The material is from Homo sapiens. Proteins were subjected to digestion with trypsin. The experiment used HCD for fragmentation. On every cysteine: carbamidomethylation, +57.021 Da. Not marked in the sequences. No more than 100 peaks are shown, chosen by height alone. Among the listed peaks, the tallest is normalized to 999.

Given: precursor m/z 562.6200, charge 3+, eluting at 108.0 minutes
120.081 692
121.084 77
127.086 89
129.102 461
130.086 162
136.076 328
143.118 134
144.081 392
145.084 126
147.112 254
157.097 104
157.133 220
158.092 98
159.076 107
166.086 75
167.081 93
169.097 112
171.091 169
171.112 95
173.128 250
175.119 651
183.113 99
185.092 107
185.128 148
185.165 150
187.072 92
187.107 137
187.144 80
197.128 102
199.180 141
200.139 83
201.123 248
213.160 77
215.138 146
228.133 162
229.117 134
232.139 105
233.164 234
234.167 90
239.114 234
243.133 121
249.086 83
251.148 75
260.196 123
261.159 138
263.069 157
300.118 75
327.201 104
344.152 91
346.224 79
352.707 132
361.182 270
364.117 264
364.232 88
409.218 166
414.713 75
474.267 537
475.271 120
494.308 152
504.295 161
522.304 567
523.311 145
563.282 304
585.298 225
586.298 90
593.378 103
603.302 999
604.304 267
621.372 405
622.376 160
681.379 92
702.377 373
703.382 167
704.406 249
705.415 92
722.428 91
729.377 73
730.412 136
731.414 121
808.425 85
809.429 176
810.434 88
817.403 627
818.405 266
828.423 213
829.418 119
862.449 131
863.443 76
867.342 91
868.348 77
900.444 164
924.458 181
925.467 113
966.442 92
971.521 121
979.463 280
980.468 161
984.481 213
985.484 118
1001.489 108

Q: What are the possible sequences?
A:
1. HTLGLVTM(ox)DVELADR, probability 99%

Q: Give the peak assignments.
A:
y1-NH3+: 158.092
y1+: 175.119
b2+: 239.114
y3-NH3+: 344.152
b7-H2O++: 352.707
y3+: 361.182
int(TM(ox)D): 364.117
b4+: 409.218
y4+: 474.267
y4+ 13C: 475.271
a5+: 494.308
b5-H2O+: 504.295
b5+: 522.304
b5+ 13C: 523.311
y5-H2O+: 585.298
y5-H2O+ 13C: 586.298
a6+: 593.378
y5+: 603.302
y5+ 13C: 604.304
b6+: 621.372
b6+ 13C: 622.376
y6+: 702.377
y6+ 13C: 703.382
b7-H2O+: 704.406
b7-H2O+ 13C: 705.415
y7+: 817.403
y7+ 13C: 818.405
y8-CH4SO+: 900.444
b9+: 984.481
b9+ 13C: 985.484
y9-CH4SO+: 1001.489

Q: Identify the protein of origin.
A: Anaphase-promoting complex subunit 2 (ANAPC2, Q9UJX6), residues 639 to 653.

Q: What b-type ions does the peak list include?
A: b2, b4, b5, b6 and b9.